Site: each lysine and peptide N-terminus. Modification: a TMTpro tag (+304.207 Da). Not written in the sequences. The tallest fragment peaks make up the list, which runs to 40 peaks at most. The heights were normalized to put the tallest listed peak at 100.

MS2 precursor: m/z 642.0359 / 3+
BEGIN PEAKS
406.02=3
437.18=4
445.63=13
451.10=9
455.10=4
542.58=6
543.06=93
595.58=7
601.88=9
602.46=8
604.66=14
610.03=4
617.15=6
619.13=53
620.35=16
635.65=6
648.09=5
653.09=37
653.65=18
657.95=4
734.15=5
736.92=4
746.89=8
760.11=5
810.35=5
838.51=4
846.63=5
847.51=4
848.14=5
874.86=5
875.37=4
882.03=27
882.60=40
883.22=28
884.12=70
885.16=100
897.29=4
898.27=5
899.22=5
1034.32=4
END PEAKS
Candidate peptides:
1. TIEVSAERDPAK: fairly high, 95%
Mods: only the fixed ones; Calculated mass: 1923.0922 Da; Precursor mass error: -3.3 ppm; Explained intensity: 21%; Backbone bonds with an ion: 6 of 11; Neutral mass: 1923.086 Da; Order not fixed by the main ion series: I2-E3, V4-E7, P10-A11
Identified fragments:
y3	619.13
b9²⁺	653.09
y5²⁺	445.63
y1	451.10
b8²⁺	595.58
y4	734.15
b3	648.09
b7	1034.32
b1	406.02

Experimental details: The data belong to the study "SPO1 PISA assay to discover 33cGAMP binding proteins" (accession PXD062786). Source species: Bacillus phage SPO1. Sample details: material: phage-infected cell lysate; extract: soluble protein after heat treatment (PISA); multiplexed conditions: buffer control, 3′3′-cGAMP 200 µM, 3′3′-cGG 200 µM; heat gradient 48–58 °C. The proteins underwent trypsin digestion. The peptide ions were fragmented by CID; the mass spectrometer was Orbitrap Eclipse. Fragment m/z values are accurate only to about 0.5.